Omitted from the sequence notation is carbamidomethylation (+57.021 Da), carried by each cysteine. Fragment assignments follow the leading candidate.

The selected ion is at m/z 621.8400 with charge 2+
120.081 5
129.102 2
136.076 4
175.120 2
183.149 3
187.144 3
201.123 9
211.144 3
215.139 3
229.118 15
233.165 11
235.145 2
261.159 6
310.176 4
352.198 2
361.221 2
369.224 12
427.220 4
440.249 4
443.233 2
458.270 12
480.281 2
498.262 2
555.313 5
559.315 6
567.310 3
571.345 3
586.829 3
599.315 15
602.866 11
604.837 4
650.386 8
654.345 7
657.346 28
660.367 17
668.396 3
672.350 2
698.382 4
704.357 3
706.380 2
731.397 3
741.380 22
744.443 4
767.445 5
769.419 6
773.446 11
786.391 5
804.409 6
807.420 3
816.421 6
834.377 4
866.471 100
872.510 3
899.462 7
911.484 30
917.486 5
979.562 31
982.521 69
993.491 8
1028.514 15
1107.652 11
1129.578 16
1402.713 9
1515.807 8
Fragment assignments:
mz,ion
310.18,y2
480.28,y4
567.31,y5
654.35,y6
741.38,y7
911.48,y9
982.52,y10
1129.58,y11
261.16,b2
129.10,y1-H2O
233.17,a2
120.08,F immonium
136.08,Y immonium
Candidates:
  IFAGLSSSGLYK (99%)
Chemical formula: C58H91N13O17; Mass error: -0.1 ppm; Intensity explained: 29%; Bonds covered: 8 of 11; Taxon: Chlamydomonas reinhardtii; Order not shown by the fragments: G4-L5, G9-L10, Y11-K12
Apparently also in the isolation window: VEVPLSEKLPAVTEPPR, charge 3, m/z 621.02; its peaks: y1 175.12, b2 229.12, y3 369.22, y5 599.32, y6 698.38, y7 769.42, y8 866.47, y9 979.56, y10 1107.65

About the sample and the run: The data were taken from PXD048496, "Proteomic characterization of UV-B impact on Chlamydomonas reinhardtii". The sample was prepared from Chlamydomonas reinhardtii. Sample details: material: cells, membrane-enriched pellet; treatment: UV-B; time: 16 h; medium: High Salt Medium. Enzyme used for proteolysis: trypsin. Tandem mass spectra were obtained on Q Exactive HF.